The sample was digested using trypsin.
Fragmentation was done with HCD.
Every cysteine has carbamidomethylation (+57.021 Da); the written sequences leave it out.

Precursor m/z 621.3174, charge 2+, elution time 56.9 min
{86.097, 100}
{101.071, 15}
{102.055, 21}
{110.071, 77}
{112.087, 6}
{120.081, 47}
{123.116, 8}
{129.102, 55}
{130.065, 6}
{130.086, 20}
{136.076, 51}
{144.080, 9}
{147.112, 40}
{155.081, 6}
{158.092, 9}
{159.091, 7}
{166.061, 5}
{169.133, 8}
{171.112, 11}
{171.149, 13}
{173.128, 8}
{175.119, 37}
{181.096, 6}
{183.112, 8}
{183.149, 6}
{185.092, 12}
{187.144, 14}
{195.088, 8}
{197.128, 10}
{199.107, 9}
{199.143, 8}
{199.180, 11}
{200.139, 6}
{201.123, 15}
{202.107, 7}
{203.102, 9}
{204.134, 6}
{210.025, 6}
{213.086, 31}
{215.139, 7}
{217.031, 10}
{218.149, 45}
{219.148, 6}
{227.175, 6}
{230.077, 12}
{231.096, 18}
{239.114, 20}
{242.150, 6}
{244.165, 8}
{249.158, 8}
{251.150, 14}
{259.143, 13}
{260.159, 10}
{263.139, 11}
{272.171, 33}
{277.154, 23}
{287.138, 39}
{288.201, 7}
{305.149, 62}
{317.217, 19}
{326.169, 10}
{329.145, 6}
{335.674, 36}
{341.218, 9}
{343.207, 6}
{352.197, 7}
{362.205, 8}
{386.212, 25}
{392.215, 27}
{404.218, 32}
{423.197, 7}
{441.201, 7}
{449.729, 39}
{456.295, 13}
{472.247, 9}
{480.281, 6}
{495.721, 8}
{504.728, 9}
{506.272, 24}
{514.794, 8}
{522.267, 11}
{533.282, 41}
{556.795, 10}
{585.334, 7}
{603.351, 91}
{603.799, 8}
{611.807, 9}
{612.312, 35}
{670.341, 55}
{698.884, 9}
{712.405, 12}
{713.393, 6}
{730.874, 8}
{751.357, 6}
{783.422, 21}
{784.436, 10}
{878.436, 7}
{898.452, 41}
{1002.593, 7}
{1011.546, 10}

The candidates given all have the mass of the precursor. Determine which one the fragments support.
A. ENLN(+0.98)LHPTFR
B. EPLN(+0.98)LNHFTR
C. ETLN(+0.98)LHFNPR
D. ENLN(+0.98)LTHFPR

C

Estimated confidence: 99%
Explained peaks: imm L/I 86.097, a1 102.055, imm H 110.071, imm R-NH3 112.087, imm F 120.081, y1-NH3 158.092, y1 175.119, int TL-CO 187.144, int TL-H2O 197.128, a2 203.102, b2-H2O 213.086, int TL 215.139, b2 231.096, int LH 251.150, y2 272.171, b3-H2O 326.169, y5²⁺ 335.674, y3 386.212, y6²⁺ 392.215, b4-H2O 441.201, y7²⁺ 449.729, y8²⁺ 506.272, y4 533.282, y9²⁺ 556.795, prec-H2O²⁺ 612.312, y5 670.341, y6 783.422, y7 898.452, y8 1011.546